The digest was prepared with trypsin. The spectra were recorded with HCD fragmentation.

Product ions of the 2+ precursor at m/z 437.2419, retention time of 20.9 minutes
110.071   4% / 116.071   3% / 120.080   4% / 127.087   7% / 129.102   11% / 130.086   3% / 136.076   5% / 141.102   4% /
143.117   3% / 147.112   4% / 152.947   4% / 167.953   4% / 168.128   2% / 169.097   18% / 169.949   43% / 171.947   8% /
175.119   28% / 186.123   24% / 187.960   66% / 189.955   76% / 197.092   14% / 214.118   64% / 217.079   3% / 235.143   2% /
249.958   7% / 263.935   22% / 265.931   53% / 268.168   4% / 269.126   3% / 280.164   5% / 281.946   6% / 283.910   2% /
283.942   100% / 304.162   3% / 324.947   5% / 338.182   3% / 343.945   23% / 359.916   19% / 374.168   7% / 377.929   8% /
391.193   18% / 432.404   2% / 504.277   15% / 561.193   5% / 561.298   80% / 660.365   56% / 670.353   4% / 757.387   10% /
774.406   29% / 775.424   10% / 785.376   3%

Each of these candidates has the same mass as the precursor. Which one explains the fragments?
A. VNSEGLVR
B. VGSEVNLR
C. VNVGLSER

VNVGLSER (C).

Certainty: 99%
Peak annotations: 175.119 = y1, 186.123 = a2, 197.092 = b2-NH3, 214.118 = b2, 304.162 = y2, 374.168 = y3-NH3, 391.193 = y3, 504.277 = y4, 561.298 = y5, 660.365 = y6, 757.387 = y7-NH3, 774.406 = y7